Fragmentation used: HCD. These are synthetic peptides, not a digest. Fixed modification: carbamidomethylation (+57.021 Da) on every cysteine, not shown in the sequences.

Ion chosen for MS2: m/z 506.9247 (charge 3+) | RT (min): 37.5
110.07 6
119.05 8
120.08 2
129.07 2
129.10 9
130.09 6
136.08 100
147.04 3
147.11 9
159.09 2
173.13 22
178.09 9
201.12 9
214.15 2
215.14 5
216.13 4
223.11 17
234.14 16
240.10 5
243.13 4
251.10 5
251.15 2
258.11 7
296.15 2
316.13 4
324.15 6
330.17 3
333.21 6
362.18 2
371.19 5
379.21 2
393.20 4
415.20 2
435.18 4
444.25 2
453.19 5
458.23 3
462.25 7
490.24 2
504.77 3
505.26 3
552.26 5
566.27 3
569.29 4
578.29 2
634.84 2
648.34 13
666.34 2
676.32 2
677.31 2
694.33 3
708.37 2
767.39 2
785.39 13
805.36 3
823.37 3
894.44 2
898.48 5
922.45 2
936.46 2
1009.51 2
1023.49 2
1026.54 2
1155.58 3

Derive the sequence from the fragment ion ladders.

For precursor m/z 506.9247 and charge 3+: neutral mass 1517.752 Da.

y series, C-terminal end first, starting from the mass of water plus a proton (19.018):
y1 147.11: +128.09 = K
y2 234.14: +87.03 = S
y3 333.21: +99.07 = V
y4 462.25: +129.04 = E
y5 648.34: +186.09 = W
y6 785.39: +137.05 = H
y7 898.48: +113.09 = L/I
y8 1026.54: +128.06 = Q
y9 1155.58: +129.04 = E
From the last y ion to the intact peptide (MH+): 363.18 = an unread stretch

From these steps alone: {363.18}EQLHWEVSK. Leu and Ile weigh the same, so both are written L.

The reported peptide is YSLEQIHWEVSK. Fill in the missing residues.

The gap of 363.18 is YSL, calculated 363.179.
The peptide's calculated mass is 1517.751 Da.

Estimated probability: 0.99
Explained peaks: 110.07 Imm-H, 129.10 y(1)-H2O, 130.09 y(1)-NH3, 136.08 Imm-Y, 147.11 y(1), 159.09 Imm-W, 173.13 internal SL-CO, 201.12 internal SL, 215.14 internal LE-CO, 216.13 y(2)-H2O, 223.11 a(2), 234.14 y(2), 240.10 internal EQ-H2O, 243.13 internal LE, 251.10 b(2), 251.15 internal IH, 258.11 internal EQ, 296.15 internal HW-CO, 316.13 internal WE, 324.15 internal HW, 330.17 internal SLE, 333.21 y(3), 371.19 internal LEQ, 379.21 internal QIH, 393.20 y(6)²⁺, 415.20 internal WEV, 435.18 internal HWE-H2O, 444.25 y(4)-H2O, 453.19 internal HWE, 458.23 internal SLEQ, 462.25 y(4), 504.77 y(8)-H2O²⁺, 505.26 y(8)-NH3²⁺, 552.26 internal HWEV, 566.27 internal IHWE, 569.29 y(9)-H2O²⁺, 578.29 y(9)²⁺, 634.84 y(10)²⁺, 648.34 y(5), 767.39 y(6)-H2O, 785.39 y(6), 898.48 y(7), 1009.51 y(8)-NH3, 1026.54 y(8), 1155.58 y(9)